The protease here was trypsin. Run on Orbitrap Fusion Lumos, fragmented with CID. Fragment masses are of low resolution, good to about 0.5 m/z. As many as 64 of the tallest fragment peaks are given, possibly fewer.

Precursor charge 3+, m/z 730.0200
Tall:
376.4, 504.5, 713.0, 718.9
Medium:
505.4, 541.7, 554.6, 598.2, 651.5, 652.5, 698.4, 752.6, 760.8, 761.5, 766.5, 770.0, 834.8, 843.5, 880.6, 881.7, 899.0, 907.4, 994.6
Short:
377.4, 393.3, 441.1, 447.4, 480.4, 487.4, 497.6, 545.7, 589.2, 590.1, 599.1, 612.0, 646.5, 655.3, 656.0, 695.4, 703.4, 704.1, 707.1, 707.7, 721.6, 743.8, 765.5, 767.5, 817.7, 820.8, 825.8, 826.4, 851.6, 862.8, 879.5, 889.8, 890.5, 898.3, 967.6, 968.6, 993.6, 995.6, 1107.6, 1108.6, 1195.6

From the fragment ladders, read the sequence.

Taking the precursor at m/z 730.0200 with its charge of 3+, we get a neutral mass of 2187.038 Da.

y fragments, read from the C-terminus, starting with one water and one proton (19.018):
y1 376.4: +357.4 = K(+229.16)
y2 504.5: +128.1 = Q
y3 651.5: +147.0 = F
y4 766.5: +115.0 = D
y5 880.6: +114.1 = N
y6 994.6: +114.0 = N
y8 1195.6: +201.0 = possibly N + S (order not shown)
From the last y ion to the whole peptide (MH+): 992.4 = a stretch of undetermined residues

The b series is read from the N-terminus and starts from a proton (1.007):
b1 393.3: +392.3 = Y with the terminal +229.16
b2 480.4: +87.1 = S
b? 765.5: +285.1 = possibly E + R, or V + W (order not shown)
b? 879.5: +114.0 = N
b? 993.6: +114.1 = N
b? 1107.6: +114.0 = N

Joining the ladders at b 1107.6 and y 994.6: 86.9 = S

From these steps alone: [+229.1629]-YS[285.1]NNNSNNDFQK[+229.1629].

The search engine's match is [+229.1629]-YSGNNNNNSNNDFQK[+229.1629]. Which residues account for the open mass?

The gap of 285.1 is GNN, calculated 285.107.
The peptide's calculated mass is 2187.035 Da.

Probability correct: 99%
Explained peaks:
m/z 376.4: y1
m/z 504.5: y2
m/z 651.5: y3
m/z 598.2: b9^2 or y8^2
m/z 766.5: y4
m/z 880.6: y5
m/z 505.4: y2 isotope
m/z 652.5: y3 isotope
m/z 554.6: b8^2
m/z 994.6: y6
m/z 541.7: y7^2
m/z 377.4: y1 isotope
m/z 826.4: y12^2
m/z 1107.6: b8
m/z 767.5: y4 isotope
m/z 993.6: b7
m/z 879.5: b6
m/z 765.5: b5
m/z 995.6: y6 isotope
m/z 480.4: b2
m/z 1195.6: y8
m/z 487.4: y2-NH3
m/z 393.3: b1